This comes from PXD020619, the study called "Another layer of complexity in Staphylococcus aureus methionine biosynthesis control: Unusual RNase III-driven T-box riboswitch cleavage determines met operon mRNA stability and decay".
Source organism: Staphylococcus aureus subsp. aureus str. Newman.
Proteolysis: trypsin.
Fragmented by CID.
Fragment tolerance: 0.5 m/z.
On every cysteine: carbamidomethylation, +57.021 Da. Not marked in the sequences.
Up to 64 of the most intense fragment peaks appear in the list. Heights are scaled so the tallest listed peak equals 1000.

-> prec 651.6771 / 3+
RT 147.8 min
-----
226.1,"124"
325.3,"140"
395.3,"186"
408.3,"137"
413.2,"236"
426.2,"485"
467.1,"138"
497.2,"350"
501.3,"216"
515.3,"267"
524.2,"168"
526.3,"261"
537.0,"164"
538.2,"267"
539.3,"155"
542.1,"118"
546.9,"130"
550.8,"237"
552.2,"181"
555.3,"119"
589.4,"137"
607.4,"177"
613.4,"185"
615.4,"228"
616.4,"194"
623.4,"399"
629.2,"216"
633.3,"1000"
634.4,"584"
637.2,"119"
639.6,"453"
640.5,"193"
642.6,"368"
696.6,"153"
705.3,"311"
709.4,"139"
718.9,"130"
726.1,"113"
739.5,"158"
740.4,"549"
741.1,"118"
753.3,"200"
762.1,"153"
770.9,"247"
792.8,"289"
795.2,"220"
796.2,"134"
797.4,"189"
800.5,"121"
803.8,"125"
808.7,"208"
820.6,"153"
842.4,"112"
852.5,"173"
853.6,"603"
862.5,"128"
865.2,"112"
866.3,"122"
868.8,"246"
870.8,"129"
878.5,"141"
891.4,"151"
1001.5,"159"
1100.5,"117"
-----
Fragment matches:
mz,ion
395.3,y(3)-H2O
413.2,y(3)
501.3,b(9) 2+
526.3,y(4)
550.8,b(10) 2+
607.4,b(11) 2+
705.3,b(13)-H2O 2+
740.4,y(6)
762.1,y(13) 2+ or b(14)-H2O 2+
770.9,b(14) 2+
853.6,y(7)
1001.5,b(9)
1100.5,b(10)
Call: EEATEVVNEVITLLEEK[Label:13C(6)15N(2)]
Match confidence: 0.90
Also possible: nothing close
Modifications: a heavy SILAC label on K17; Formula: C78[13C]6H141N17[15N]2O33; Mass error: +0.7 ppm; Bonds covered: 5 of 16; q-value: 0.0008; Protein's organism: Staphylococcus aureus; Neutral mass: 1952.009 Da; Order taken from the database: E1-E9, T12-L13, E15-K17